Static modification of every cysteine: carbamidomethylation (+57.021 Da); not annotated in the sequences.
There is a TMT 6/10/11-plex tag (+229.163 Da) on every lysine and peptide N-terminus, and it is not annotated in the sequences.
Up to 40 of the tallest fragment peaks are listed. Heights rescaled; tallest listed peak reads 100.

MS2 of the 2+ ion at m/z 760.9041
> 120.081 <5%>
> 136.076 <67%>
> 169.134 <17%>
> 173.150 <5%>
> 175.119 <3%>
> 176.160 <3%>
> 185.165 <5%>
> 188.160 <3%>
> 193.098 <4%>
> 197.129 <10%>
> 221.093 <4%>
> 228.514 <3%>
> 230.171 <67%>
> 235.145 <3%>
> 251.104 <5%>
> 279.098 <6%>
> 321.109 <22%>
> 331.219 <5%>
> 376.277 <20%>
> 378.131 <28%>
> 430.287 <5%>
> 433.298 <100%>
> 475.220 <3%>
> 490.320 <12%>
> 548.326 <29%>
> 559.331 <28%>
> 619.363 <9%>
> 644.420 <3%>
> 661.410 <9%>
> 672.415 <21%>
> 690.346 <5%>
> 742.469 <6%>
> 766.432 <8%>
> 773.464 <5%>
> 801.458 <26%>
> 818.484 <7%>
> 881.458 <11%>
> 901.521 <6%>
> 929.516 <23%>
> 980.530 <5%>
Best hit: TVEIEQPVYDV 99%
Elemental formula: C66[13C]4H110N13[15N]O23
Precursor error: -2.4 ppm
Protein match: V-type proton ATPase subunit a, vacuolar isoform (VPH1, P32563)
Organism: Saccharomyces cerevisiae
Termini: one end was not made by the enzyme
Order not shown by the fragments: P7-V11
Peaks accounted for: b1 = 331.219 | b2 = 430.287 | b3 = 559.331 | b4 = 672.415 | b5 = 801.458 | b6 = 929.516 | a4 = 644.420 | a5 = 773.464 | a6 = 901.521 | int PVYD = 475.220 | imm Y = 136.076 | cleaved tag = 230.171

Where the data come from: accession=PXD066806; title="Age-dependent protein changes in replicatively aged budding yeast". The material is from Saccharomyces cerevisiae. The sample: strain: BY4743 (diploid); material: isolated nuclei. The protein sample was treated with trypsin for digestion. The spectra were recorded on Q Exactive.